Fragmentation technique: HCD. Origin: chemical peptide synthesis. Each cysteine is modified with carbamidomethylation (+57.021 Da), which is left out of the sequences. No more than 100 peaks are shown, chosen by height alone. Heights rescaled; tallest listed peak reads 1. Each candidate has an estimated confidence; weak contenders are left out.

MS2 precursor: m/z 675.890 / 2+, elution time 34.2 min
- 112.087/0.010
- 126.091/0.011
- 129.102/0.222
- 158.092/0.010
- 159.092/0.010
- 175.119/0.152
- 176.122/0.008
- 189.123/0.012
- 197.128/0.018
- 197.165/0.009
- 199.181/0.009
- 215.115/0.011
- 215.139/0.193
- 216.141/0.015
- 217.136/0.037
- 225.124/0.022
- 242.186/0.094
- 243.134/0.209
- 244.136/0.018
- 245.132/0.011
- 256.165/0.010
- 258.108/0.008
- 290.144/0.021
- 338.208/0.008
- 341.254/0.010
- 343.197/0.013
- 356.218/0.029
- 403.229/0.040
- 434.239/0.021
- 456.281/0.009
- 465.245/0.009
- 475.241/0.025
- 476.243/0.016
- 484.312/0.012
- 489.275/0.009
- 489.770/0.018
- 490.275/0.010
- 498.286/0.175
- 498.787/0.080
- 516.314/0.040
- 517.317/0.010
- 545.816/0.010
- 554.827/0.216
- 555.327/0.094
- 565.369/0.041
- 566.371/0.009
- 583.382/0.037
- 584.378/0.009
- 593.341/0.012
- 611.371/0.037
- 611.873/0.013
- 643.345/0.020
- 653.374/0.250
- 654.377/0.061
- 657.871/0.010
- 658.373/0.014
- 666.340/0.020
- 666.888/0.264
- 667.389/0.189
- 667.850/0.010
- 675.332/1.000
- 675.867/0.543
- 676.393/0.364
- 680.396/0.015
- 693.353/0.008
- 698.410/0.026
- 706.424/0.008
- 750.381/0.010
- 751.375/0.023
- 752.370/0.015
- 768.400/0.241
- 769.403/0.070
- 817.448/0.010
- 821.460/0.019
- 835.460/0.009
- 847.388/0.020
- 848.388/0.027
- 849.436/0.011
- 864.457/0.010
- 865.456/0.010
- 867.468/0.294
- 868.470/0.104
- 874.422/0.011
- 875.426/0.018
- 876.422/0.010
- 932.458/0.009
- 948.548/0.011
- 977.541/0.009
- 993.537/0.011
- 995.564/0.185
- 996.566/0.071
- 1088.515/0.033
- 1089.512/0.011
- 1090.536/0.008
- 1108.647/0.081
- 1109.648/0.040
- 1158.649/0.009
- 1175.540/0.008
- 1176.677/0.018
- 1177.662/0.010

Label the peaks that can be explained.
112.087,imm. R-NH3
158.092,y1-NH3+
175.119,y1+
176.122,y1+ isotope
215.139,a2+
216.141,a2+ isotope
225.124,b2-H2O+
242.186,internal-IK
243.134,b2+
244.136,b2+ isotope
290.144,y2+
338.208,b3-H2O+
341.254,internal-IKV
343.197,internal-KVD
356.218,b3+
403.229,y3+
434.239,y7++
456.281,internal-IKVD
465.245,internal-VDHI
484.312,b4+
489.275,y8-H2O++
489.770,y8-NH3++
490.275,y8-NH3++ isotope
498.286,y8++
498.787,y8++ isotope
516.314,y4+
517.317,y4+ isotope
554.827,y9++
555.327,y9++ isotope
565.369,b5-H2O+
566.371,b5-H2O+ isotope
583.382,b5+
611.371,y10++
611.873,y10++ isotope
653.374,y5+
654.377,y5+ isotope
666.888,prec-H2O++
667.389,prec-H2O++ isotope
680.396,b6-H2O+
698.410,b6+
751.375,y6-NH3+
768.400,y6+
769.403,y6+ isotope
835.460,b7+
867.468,y7+
868.470,y7+ isotope
948.548,b8+
995.564,y8+
996.566,y8+ isotope
1108.647,y9+
1109.648,y9+ isotope
1158.649,b10-H2O+

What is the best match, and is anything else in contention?
EIIKVDHILDR
Posterior probability: 99%

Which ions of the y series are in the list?
y1, y2, y3, y4, y5, y6, y7, y8, y9 and y10.

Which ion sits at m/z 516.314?
That peak, m/z 516.314, is y4+: the last 4 residues (ILDR), charge 1+.